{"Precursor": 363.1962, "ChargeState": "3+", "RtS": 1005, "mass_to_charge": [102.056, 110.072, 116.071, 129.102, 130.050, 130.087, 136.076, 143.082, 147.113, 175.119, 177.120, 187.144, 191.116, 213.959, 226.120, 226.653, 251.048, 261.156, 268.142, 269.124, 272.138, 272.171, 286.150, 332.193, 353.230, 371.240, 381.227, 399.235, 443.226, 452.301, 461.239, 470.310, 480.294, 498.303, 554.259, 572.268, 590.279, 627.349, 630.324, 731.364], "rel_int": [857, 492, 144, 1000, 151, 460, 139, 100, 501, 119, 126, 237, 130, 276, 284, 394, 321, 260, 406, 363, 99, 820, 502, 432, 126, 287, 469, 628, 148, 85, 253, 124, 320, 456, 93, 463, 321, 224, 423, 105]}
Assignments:
* 102.06 = a1
* 129.10 = y1-H2O
* 130.09 = y1-NH3
* 147.11 = y1
* 191.12 = b3-H2O²⁺
* 261.16 = y2
* 268.14 = b2-H2O
* 269.12 = b2-NH3
* 286.15 = b2
* 332.19 = y3
* 371.24 = a3
* 381.23 = b3-H2O
* 399.24 = b3
* 443.23 = y4-H2O
* 461.24 = y4
* 470.31 = a4
* 480.29 = b4-H2O
* 498.30 = b4
* 572.27 = y5-H2O
* 590.28 = y5
* 627.35 = b5
Top candidate: ERIVEEANK, 0.99
PTMs: none | Calculated monoisotopic mass: 1086.5669 Da | Error: -0.2 ppm | Intensity explained: 65% | Backbone bonds with an ion: 7 of 8 | Protein: Heme oxygenase 2 (Hmox2, O70252) | Protein's organism: Mus musculus | Precursor neutral mass: 1086.567 Da

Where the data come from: Derived from Mus musculus. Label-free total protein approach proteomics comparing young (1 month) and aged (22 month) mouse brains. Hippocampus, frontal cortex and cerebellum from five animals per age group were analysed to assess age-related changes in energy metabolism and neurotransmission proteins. Experimental condition: strain: C57BL/10J; extract: SDS lysate, MED FASP LysC and trypsin digest. Cleavage enzyme: trypsin. Fragmentation was carried out by HCD, with Q Exactive HF as the instrument.